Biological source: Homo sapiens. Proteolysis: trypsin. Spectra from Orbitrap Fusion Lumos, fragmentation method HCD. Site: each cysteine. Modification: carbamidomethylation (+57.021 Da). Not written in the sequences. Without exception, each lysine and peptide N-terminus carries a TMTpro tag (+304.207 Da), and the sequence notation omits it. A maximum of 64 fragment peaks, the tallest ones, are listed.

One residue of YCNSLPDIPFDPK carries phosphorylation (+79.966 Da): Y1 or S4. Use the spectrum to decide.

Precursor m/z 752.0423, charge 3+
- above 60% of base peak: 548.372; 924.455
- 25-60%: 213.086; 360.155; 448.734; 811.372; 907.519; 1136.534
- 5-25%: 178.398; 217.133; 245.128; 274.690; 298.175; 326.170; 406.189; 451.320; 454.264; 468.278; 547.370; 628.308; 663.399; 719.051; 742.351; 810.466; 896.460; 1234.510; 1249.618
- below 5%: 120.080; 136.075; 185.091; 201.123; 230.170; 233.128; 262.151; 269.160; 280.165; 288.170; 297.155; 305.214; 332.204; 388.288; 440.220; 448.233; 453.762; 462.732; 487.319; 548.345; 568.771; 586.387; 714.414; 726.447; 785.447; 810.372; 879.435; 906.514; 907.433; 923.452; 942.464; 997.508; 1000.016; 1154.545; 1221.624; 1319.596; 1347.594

Looking at b1 at 468.278, b2 at 628.308 and b3 at 742.351, the match is with S4, not with Y1. YCNS(+79.97)LPDIPFDPK, with S4 as the site.

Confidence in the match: almost certain, 99%
Fragment assignments: Imm-F at 120.080 | Imm-Y at 136.075 | internal PD-28 at 185.091 | internal PD at 213.086 | internal PF-28 at 217.133 | internal PF at 245.128 | y2^2 at 274.690 | whole tag at 305.214 | internal LPD at 326.170 | y3^2 at 332.204 | internal PFD at 360.155 | y1 at 451.320 | y5^2 at 454.264 | b1 at 468.278 | y2 at 548.372 | b2 at 628.308 | y3 at 663.399 | b3 at 742.351 | y4 at 810.466 | b4-98 at 811.372 | y5 at 907.519 | b5-98 at 924.455 | b7-98 at 1136.534 | b7 at 1234.510 | b8-98 at 1249.618 | a8 at 1319.596 | b8 at 1347.594